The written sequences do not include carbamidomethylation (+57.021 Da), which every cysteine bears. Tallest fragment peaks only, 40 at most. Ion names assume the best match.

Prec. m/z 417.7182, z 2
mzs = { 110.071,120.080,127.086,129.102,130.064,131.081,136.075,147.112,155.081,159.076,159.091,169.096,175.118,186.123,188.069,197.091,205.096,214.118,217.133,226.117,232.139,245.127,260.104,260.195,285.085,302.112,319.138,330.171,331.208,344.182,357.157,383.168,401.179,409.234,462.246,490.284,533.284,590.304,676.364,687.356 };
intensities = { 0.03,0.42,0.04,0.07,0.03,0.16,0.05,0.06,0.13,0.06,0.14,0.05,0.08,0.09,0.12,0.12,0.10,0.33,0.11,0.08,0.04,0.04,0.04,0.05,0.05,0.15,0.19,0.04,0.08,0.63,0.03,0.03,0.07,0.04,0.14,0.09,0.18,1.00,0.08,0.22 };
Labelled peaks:
175.12,y1 +R
232.14,y2 +G
331.21,y3 +V
462.25,y4 +M
533.28,y5 +A
590.30,y6 +G
687.36,y7 +P
344.18,y7^2+
245.13,b2 +FP
217.13,a2
127.09,int PG-CO
155.08,int PG
226.12,int PGA
260.10,int GAM
357.16,int PGAM
120.08,immonium F
Top hit: FPGAMVGR - 0.99
Modifications: none; Formula: C37H59N11O9S; Calculated monoisotopic mass: 833.4218 Da; Matched intensity: 59%; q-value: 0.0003; From protein: phosphoenolpyruvate carboxykinase (GTP) (LOC116303070, A0A6P8IMW7); Residues: 152-159

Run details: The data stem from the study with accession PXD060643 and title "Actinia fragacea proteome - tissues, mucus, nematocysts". The sample originates from Actinia fragacea. Digestion: trypsin. Analysis was carried out on Q Exactive HF.